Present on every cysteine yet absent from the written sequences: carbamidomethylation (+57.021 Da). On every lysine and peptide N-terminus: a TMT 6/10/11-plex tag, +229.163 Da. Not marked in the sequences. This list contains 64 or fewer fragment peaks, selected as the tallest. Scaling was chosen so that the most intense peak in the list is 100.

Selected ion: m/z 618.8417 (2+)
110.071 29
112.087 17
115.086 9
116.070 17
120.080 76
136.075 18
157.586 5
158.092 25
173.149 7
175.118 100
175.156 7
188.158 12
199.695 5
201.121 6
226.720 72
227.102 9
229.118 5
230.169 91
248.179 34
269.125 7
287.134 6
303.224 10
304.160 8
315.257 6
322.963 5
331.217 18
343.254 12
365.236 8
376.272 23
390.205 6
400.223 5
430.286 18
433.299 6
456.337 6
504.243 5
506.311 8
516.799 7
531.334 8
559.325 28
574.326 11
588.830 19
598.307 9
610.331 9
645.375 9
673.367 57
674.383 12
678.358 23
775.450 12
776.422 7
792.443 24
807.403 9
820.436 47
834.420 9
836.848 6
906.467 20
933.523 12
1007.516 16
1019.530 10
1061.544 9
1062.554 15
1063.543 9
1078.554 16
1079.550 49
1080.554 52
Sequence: TVENFLER, probability 99%
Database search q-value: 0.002
Order not shown by the fragments: none
Fragment assignments:
112.09 immonium R-NH3
120.08 immonium F
158.09 y1-NH3
175.12 y1
201.12 VE-CO internal
229.12 VE internal
230.17 cleaved tag
287.13 y2-NH3
303.22 a1
304.16 y2
331.22 b1
390.21 FLE internal
400.22 y3-NH3
430.29 b2
504.24 ENFL internal
531.33 a3
559.33 b3
610.33 prec-NH3++
645.38 a4
673.37 b4
678.36 y5
792.44 a5
807.40 y6
820.44 b5
906.47 y7
933.52 b6
1062.55 b7
1063.54 b7 isotope

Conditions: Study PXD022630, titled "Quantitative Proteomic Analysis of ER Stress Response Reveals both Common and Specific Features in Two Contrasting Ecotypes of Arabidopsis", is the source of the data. Source organism: Arabidopsis thaliana. Sample details: material: whole seedlings. The protein sample was treated with trypsin for digestion. Spectra from Q Exactive, fragmentation method HCD.